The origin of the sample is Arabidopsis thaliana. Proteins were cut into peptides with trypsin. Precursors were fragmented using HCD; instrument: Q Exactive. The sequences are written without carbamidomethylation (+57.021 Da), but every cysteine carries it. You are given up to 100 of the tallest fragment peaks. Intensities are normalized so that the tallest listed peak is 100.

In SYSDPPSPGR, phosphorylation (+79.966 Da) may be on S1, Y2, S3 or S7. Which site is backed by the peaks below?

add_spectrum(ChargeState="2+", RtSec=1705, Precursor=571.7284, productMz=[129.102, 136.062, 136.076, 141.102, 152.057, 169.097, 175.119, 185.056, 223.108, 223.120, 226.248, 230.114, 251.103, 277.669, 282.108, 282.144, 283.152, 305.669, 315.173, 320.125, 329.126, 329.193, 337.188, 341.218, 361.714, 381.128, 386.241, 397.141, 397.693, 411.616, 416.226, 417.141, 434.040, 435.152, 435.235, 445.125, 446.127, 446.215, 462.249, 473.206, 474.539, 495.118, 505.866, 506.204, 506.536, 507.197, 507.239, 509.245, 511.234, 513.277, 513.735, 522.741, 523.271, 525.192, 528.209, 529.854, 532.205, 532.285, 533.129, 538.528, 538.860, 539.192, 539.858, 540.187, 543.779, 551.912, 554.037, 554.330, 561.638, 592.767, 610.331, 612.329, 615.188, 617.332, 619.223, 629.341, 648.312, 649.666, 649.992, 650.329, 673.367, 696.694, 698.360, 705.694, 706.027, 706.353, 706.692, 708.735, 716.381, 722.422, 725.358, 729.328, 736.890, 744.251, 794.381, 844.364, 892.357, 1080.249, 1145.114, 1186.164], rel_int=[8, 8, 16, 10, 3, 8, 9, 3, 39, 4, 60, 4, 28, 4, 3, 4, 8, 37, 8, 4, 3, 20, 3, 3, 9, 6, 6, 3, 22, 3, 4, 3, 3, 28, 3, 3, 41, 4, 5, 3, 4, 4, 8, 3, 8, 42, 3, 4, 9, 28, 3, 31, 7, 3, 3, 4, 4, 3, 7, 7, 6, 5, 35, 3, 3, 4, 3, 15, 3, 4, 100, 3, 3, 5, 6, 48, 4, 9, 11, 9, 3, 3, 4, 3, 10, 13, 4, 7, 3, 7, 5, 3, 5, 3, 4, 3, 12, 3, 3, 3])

Evidence: b2 at 251.103 and y8 at 892.357. Fits S3. Does not fit Y2. Checked against b2 at 251.103, y9(2+) at 528.209 and y8 at 892.357: S3 fits, no fit for S1. S3, not S7, is consistent with y6(2+) at 305.669, y5 at 513.277 and y6 at 610.331. So it is S3: SYS(ph)DPPSPGR.

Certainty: confident
Peak labels: 610.33 is y6, 223.11 is a2, 305.67 is y6(2+), 522.74 is precursor-H3PO4(2+), 251.10 is b2, 513.28 is y5, 435.15 is b4-H3PO4, 397.69 is y8-H3PO4(2+), 329.19 is y3, 136.08 is immonium Y, 892.36 is y8, 175.12 is y1, 533.13 is b4, 725.36 is y7, 416.23 is y4, 532.21 is b5-H3PO4, 282.14 is int. PPS, 794.38 is y8-H3PO4, 320.13 is b3-H3PO4, 528.21 is y9(2+)